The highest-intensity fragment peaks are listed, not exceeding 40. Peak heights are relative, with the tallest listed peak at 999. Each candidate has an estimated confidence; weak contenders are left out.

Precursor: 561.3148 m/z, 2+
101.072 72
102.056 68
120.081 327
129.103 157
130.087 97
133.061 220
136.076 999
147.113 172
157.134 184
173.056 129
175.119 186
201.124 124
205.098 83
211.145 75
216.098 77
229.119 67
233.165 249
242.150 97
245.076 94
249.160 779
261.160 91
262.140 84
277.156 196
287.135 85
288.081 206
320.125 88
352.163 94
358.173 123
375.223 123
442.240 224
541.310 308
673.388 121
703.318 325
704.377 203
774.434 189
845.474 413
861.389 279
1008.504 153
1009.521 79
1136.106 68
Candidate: IYATGQILDK (99%)
Modified residues: none
Monoisotopic mass: 1120.6128 Da
Error: +2.0 ppm
Share of listed intensity explained: 51%
Neutral mass: 1120.615 Da
Residues whose order the peaks leave open: I1-Y2, G5-I7
Peak identities: y1 (147.113), y2 (262.140), y3 (375.223), y6 (673.388), y7 (774.434), y8 (845.474), b2 (277.156), y1-H2O (129.103), y1-NH3 (130.087), a2 (249.160), internal LD-CO (201.124), internal LD (229.119), internal QI (242.150), internal TGQ (287.135), internal ATGQ (358.173), imm Q (101.072), imm Y (136.076)

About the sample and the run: The protein sample was treated with trypsin for digestion. MS2 spectra: HCD, acquired on Q Exactive HF.